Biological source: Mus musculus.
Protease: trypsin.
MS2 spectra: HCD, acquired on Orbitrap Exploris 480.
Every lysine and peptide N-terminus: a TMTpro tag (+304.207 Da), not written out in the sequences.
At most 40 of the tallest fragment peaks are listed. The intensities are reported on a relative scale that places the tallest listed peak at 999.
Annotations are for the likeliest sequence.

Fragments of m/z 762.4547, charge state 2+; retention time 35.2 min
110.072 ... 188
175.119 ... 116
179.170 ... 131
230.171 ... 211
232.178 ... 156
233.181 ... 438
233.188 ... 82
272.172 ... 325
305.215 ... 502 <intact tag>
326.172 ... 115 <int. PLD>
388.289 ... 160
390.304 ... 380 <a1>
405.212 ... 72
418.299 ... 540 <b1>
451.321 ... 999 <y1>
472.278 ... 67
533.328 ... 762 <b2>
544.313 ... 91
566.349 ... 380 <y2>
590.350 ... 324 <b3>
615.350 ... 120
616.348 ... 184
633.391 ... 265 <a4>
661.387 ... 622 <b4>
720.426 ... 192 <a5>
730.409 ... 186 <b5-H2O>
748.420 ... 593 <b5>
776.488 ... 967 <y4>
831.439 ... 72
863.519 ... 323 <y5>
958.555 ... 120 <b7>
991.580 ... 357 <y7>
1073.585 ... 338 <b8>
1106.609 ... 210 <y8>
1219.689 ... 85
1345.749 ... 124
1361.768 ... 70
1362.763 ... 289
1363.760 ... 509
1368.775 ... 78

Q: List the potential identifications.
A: IDGASPLDK
Match probability: 99%